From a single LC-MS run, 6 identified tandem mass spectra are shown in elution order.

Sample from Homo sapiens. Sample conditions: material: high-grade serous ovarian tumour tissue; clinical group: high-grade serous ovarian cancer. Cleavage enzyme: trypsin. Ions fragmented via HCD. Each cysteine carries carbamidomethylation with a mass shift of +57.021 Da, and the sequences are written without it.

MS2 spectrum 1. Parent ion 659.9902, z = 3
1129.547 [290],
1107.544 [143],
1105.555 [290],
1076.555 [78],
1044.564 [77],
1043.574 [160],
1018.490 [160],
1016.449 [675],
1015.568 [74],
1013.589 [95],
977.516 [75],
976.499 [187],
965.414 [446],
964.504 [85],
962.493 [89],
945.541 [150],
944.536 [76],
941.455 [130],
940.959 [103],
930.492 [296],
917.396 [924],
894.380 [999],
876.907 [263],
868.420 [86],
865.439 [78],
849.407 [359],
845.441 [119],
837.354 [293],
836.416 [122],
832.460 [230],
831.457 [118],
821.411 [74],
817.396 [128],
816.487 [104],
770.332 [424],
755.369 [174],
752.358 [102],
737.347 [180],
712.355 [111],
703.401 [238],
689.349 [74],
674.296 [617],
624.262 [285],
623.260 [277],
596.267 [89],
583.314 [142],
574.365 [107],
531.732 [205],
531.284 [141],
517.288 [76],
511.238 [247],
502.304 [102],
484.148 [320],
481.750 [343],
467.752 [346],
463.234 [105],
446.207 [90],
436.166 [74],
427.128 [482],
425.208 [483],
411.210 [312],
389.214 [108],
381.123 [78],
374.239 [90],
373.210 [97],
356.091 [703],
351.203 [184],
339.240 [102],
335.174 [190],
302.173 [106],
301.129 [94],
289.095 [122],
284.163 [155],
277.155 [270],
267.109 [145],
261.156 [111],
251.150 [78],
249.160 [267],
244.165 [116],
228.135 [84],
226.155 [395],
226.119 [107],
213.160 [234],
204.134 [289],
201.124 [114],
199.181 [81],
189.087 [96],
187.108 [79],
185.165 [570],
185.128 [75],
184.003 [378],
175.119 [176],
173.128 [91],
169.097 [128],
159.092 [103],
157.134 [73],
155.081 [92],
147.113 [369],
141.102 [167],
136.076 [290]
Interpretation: PKLEDEHLVFFCQMGK
Confidence in the match: almost certain
PTMs: only the fixed ones | Share of listed intensity explained: 28% | Source protein: Thiosulfate:glutathione sulfurtransferase (TSTD1, Q8NFU3) | Order not shown by the fragments: E4-D5
Annotated peaks: 147.113 is y1 | 187.108 is y2-NH3 | 204.134 is y2 | 226.155 is b2 | 335.174 is y3 | 339.240 is b3 | 425.208 is b7^2+ | 436.166 is internal-FCQ | 446.207 is y4-NH3 | 463.234 is y4 | 481.750 is b8^2+ | 531.284 is b9^2+ | 583.314 is b5 | 623.260 is y5 | 712.355 is b6 | 770.332 is y6 | 821.411 is a7 | 849.407 is b7 | 876.907 is y14^2+ | 917.396 is y7 | 940.959 is y15^2+ | 941.455 is y15^2+ 13C | 962.493 is b8 | 1129.547 is y9

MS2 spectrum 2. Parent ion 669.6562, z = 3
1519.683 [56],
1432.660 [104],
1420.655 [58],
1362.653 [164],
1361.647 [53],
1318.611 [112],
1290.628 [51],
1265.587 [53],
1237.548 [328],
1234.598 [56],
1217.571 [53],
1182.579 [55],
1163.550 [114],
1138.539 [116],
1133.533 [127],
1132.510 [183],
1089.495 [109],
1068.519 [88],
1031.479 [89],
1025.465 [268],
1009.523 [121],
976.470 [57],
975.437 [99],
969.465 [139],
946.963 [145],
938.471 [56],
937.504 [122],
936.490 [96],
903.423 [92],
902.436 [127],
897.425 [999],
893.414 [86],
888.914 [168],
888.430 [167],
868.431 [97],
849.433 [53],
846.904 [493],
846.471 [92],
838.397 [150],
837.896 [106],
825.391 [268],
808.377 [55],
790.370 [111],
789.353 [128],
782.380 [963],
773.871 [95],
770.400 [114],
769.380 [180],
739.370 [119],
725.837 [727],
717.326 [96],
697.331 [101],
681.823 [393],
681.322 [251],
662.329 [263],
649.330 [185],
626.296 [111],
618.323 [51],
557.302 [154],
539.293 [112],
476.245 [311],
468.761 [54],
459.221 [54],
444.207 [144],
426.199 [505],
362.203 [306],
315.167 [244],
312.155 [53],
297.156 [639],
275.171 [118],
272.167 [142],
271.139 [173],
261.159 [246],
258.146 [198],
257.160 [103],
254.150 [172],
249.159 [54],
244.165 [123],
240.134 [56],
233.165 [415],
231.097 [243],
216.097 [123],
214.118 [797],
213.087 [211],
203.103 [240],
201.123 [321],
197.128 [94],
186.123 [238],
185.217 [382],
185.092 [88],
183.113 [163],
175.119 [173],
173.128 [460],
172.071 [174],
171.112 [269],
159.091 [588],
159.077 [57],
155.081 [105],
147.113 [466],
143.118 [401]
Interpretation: (carb)-AVTELGRPDAEYWNSQK
Confidence in the match: almost certain
PTMs: carbamylation on the N-terminus | Share of listed intensity explained: 64% | Order not shown by the fragments: P8-D9, A10-E11
Annotated peaks: 143.118 is internal-LG-CO | 147.113 is y1 | 159.091 is immonium W | 171.112 is internal-LG | 173.128 is internal-VT-CO | 183.113 is internal-VT-H2O | 185.092 is internal-PD-CO | 186.123 is a2 | 201.123 is internal-VT | 203.103 is internal-TE-CO | 213.087 is internal-PD | 214.118 is b2 | 216.097 is internal-SQ | 231.097 is internal-TE | 257.160 is y2-H2O | 258.146 is y2-NH3 | 275.171 is y2 | 297.156 is b3-H2O | 315.167 is b3 | 362.203 is y3 | 426.199 is b4-H2O | 444.207 is b4 | 459.221 is y4-NH3 | 476.245 is y4 | 662.329 is y5 | 697.331 is y11^2+ | 717.326 is y12-NH3^2+ | 725.837 is y12^2+ | 773.871 is y13-NH3^2+ | 782.380 is y13^2+ | 825.391 is y6 | 837.896 is y14-H2O^2+ | 838.397 is y14-NH3^2+ | 846.904 is y14^2+ | 888.430 is y15-H2O^2+ | 888.914 is y15-NH3^2+ | 897.425 is y15^2+ | 946.963 is y16^2+ | 1025.465 is y8 | 1182.579 is b11 | 1237.548 is y10 | 1432.660 is y12-H2O

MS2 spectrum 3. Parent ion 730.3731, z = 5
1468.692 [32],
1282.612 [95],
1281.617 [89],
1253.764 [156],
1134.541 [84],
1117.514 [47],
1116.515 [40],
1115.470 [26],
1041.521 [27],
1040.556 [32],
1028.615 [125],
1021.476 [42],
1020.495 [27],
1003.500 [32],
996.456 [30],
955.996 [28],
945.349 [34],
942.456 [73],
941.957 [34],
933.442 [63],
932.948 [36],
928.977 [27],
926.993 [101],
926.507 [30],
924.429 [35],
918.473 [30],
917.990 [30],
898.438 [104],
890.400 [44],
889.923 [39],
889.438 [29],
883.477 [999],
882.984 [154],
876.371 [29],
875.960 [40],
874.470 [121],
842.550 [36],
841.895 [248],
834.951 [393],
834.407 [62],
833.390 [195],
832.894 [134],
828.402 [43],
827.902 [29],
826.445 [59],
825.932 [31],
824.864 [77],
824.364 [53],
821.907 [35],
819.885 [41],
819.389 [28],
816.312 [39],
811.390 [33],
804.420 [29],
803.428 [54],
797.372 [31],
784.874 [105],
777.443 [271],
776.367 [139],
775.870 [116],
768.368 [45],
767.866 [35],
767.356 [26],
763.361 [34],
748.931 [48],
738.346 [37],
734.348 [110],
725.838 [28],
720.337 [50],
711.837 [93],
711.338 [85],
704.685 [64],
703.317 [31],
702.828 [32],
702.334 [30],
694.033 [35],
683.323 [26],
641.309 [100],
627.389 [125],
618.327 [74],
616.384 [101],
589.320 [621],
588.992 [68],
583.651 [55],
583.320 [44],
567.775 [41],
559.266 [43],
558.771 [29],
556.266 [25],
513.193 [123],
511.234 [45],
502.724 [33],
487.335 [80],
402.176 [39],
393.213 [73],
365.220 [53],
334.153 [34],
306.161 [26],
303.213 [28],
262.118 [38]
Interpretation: FNGGGHINHSIFWTNLSPN(deam)GGGEPKGELLEAIKR
Confidence in the match: almost certain
PTMs: deamidation on N19 | Share of listed intensity explained: 74% | Source protein: Superoxide dismutase [Mn], mitochondrial (SOD2, P04179) | Order not shown by the fragments: F1-N2, G3-I7, H9-S10, G21-E23, P24-K25, G26-E27, A31-I32, K33-R34
Annotated peaks: 262.118 is b2 | 303.213 is y2 | 306.161 is internal-FW-CO | 334.153 is internal-FW | 402.176 is internal-WTN | 487.335 is y4 | 502.724 is b10-NH3^2+ | 511.234 is b10^2+ | 513.193 is internal-PN(deam)GGGE | 558.771 is b11-H2O^2+ | 559.266 is b11-NH3^2+ | 567.775 is b11^2+ | 589.320 is y17^3+ | 616.384 is y5 | 618.327 is y18^3+ | 627.389 is y11^2+ | 641.309 is b12^2+ | 683.323 is b7 | 694.033 is y20^3+ | 725.838 is b13-NH3^2+ | 734.348 is b13^2+ | 748.931 is y14^2+ | 775.870 is b14-H2O^2+ | 776.367 is b14-NH3^2+ | 777.443 is y15^2+ | 784.874 is b14^2+ | 797.372 is b8 | 825.932 is y16-H2O^2+ | 826.445 is y16-NH3^2+ | 832.894 is b15-H2O^2+ | 833.390 is b15-NH3^2+ | 834.951 is y16^2+ | 841.895 is b15^2+ | 842.550 is y7 | 874.470 is y17-H2O^2+ | 883.477 is y17^2+ | 889.438 is b16-H2O^2+ | 889.923 is b16-NH3^2+ | 898.438 is b16^2+ | 917.990 is y18-H2O^2+ | 918.473 is y18-NH3^2+ | 926.993 is y18^2+ | 932.948 is b17-H2O^2+ | 933.442 is b17-NH3^2+ | 941.957 is b17^2+ | 942.456 is b17^2+ 13C | 1021.476 is b10 | 1028.615 is y9 | 1040.556 is y20^2+ | 1117.514 is b11-NH3 | 1134.541 is b11 | 1253.764 is y11 | 1281.617 is b12 | 1282.612 is b12 13C

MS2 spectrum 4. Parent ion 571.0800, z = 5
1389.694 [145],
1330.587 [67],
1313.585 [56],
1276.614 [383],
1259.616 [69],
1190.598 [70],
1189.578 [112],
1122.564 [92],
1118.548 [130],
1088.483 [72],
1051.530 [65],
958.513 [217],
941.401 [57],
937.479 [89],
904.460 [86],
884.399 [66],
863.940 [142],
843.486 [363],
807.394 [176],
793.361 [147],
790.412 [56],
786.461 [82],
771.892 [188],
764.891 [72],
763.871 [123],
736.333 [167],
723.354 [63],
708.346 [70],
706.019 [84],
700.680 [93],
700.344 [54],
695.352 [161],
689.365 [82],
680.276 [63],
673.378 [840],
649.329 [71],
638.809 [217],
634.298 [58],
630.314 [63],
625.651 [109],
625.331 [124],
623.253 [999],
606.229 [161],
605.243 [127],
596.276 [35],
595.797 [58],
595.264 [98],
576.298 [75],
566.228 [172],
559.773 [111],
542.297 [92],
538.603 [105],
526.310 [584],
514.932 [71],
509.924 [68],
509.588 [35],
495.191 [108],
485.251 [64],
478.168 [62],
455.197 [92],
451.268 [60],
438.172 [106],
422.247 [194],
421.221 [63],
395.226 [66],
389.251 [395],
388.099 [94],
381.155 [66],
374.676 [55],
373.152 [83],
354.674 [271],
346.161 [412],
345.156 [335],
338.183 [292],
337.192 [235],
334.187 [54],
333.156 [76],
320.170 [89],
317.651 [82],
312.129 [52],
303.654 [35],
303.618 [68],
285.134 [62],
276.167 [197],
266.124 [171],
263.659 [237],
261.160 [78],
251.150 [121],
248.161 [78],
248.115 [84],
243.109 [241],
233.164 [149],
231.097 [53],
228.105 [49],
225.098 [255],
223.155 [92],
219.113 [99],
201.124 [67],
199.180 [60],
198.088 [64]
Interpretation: GAHN(deam)GQGLGNAFLSHISACDGIFHLTR
Confidence in the match: almost certain
PTMs: deamidation on N4 | Share of listed intensity explained: 69% | Source protein: Obg-like ATPase 1 (OLA1, Q9NTK5) | Order not shown by the fragments: G1-H3, N10-A11, T26-R27
Annotated peaks: 201.124 is internal-LS | 219.113 is internal-AF | 223.155 is internal-HI-CO | 225.098 is internal-SH | 233.164 is internal-FL-CO | 243.109 is internal-GQG | 248.115 is b3-H2O | 251.150 is internal-HI | 261.160 is internal-FL | 263.659 is y4^2+ | 266.124 is b3 | 276.167 is y2 | 285.134 is internal-FH | 303.618 is b7-NH3^2+ | 312.129 is b7^2+ | 320.170 is y8^3+ | 333.156 is internal-NAF | 337.192 is y5^2+ | 338.183 is internal-LSH | 381.155 is b4 | 389.251 is y3 | 422.247 is y7^2+ | 438.172 is b5 | 451.268 is internal-LSHI | 485.251 is internal-FLSH | 509.588 is y13^3+ | 526.310 is y4 | 538.603 is y14^3+ | 559.773 is y9^2+ | 566.228 is b6 | 576.298 is y15^3+ | 605.243 is b7-H2O | 606.229 is b7-NH3 | 623.253 is b7 | 638.809 is y11^2+ | 673.378 is y5 | 695.352 is y12^2+ | 706.019 is y19^3+ | 708.346 is a8 | 736.333 is b8 | 763.871 is y13^2+ | 786.461 is y6 | 793.361 is b9 | 807.394 is y14^2+ | 843.486 is y7 | 863.940 is y15^2+ | 937.479 is y16^2+ | 958.513 is y8 | 1118.548 is y9 | 1189.578 is y10 | 1276.614 is y11 | 1389.694 is y12

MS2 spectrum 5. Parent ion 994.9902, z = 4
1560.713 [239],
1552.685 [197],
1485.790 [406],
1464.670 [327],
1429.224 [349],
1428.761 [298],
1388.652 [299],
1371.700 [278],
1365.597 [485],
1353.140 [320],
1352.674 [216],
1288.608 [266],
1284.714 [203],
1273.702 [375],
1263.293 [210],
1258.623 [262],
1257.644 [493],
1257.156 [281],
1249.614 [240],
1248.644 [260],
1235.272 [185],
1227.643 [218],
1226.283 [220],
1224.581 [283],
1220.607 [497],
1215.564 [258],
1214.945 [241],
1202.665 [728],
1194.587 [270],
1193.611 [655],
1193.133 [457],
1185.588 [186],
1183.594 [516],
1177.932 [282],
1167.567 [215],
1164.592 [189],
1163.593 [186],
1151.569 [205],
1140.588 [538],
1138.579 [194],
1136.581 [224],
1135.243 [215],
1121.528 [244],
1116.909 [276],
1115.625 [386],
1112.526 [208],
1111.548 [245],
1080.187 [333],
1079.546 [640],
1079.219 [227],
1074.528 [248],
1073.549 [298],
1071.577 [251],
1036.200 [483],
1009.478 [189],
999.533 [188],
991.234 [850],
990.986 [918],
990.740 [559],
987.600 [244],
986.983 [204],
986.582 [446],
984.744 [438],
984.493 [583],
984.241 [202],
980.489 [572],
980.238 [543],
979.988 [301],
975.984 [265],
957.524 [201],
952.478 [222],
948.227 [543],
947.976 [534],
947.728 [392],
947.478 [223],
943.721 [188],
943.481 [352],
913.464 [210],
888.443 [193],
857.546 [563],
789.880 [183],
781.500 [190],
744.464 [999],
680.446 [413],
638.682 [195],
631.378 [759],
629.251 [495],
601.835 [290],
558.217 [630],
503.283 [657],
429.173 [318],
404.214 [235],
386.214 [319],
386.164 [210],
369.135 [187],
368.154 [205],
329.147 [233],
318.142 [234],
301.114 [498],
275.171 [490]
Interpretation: (carb)-EQQEAIEHIDEVQNEIDRLNEQASEEILKVEQK
Confidence in the match: almost certain
PTMs: carbamylation on the N-terminus | Share of listed intensity explained: 48% | Source protein: Protein SET (SET, Q01105) | Order not shown by the fragments: E1-Q2, H8-I9, D10-E11, N14-E15, I16-D17, R18-E21, Q32-K33
Annotated peaks: 275.171 is y2 | 301.114 is b2 | 329.147 is internal-QEA | 404.214 is y3 | 429.173 is b3 | 503.283 is y4 | 558.217 is b4 | 601.835 is y10^2+ | 629.251 is b5 | 631.378 is y5 | 638.682 is y16^3+ | 744.464 is y6 | 857.546 is y7 | 957.524 is y16^2+ | 986.582 is y8 | 990.740 is precursor-NH3^4+ | 990.986 is precursor-NH3^4+ 13C | 991.234 is precursor-NH3^4+ 13C2 | 1036.200 is y26^3+ | 1071.577 is y18^2+ | 1079.219 is y27^3+ | 1079.546 is y27^3+ 13C | 1115.625 is y9 | 1116.909 is y28^3+ | 1121.528 is b9 | 1140.588 is y29^3+ | 1183.594 is y30^3+ | 1193.133 is y20^2+ | 1202.665 is y10 | 1215.564 is b20-NH3^2+ | 1226.283 is y31^3+ | 1248.644 is y21-NH3^2+ | 1257.156 is y21^2+ | 1273.702 is y11 | 1288.608 is b21^2+ | 1365.597 is b11 | 1464.670 is b12 | 1560.713 is b26^2+

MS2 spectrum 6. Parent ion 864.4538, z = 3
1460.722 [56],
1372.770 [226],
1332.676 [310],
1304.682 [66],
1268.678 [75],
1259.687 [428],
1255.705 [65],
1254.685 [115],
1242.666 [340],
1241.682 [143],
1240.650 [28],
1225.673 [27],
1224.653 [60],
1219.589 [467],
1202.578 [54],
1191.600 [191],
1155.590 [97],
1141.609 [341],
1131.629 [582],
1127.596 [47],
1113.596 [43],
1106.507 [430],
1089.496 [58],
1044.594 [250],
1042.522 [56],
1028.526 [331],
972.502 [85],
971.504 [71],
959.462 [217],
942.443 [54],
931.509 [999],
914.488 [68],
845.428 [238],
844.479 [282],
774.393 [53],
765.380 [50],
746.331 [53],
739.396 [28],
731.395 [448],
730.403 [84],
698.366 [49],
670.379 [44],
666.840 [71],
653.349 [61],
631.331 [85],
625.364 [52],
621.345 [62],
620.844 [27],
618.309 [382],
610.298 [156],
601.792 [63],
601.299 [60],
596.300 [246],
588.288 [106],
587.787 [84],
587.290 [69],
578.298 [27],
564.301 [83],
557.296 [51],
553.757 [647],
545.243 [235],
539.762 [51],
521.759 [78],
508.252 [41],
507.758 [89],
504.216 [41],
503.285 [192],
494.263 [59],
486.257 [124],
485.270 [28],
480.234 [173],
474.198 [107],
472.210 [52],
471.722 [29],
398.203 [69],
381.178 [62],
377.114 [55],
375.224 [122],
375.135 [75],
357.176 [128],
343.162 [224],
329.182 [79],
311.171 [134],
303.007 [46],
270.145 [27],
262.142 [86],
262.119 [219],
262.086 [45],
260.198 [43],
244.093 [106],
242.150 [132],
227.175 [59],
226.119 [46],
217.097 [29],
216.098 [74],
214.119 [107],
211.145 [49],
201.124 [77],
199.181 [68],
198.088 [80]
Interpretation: FNVNRVDNM(ox)IIQSISLLDQLDK
Confidence in the match: almost certain
PTMs: oxidation on M9 | Share of listed intensity explained: 74% | Source protein: Nucleolar protein 56 (NOP56, O00567) | Order not shown by the fragments: F1-N2, V3-R5, D21-K22
Annotated peaks: 198.088 is internal-QS-H2O | 199.181 is internal-II-CO | 201.124 is internal-SI | 214.119 is internal-NV | 216.098 is internal-QS | 227.175 is internal-II | 242.150 is internal-IQ | 244.093 is internal-DQ | 262.086 is internal-NM(ox) | 262.119 is b2 | 262.142 is y2 | 311.171 is internal-IQS-H2O | 329.182 is internal-IQS | 357.176 is internal-LDQ | 375.224 is y3 | 377.114 is internal-DNM(ox) | 471.722 is b8-NH3^2+ | 480.234 is b8^2+ | 485.270 is y4-H2O | 486.257 is y4-NH3 | 503.285 is y4 | 545.243 is b9-NH3^2+ | 553.757 is b9^2+ | 601.299 is b10-H2O^2+ | 601.792 is b10-NH3^2+ | 610.298 is b10^2+ | 618.309 is y5 | 621.345 is y11-H2O^2+ | 631.331 is b5 | 666.840 is b11^2+ | 730.403 is b6 | 731.395 is y6 | 765.380 is b13-H2O^2+ | 774.393 is b13^2+ | 844.479 is y7 | 845.428 is b7 | 914.488 is y8-NH3 | 931.509 is y8 | 942.443 is b8-NH3 | 959.462 is b8 | 972.502 is y17-NH3^2+ | 1044.594 is y9 | 1106.507 is b9 | 1131.629 is y10 | 1155.590 is b10-CH4SO | 1191.600 is a10 | 1219.589 is b10 | 1241.682 is y11-H2O | 1242.666 is y11-NH3 | 1259.687 is y11 | 1268.678 is b11-CH4SO | 1304.682 is a11 | 1332.676 is b11 | 1372.770 is y12 | 1460.722 is b12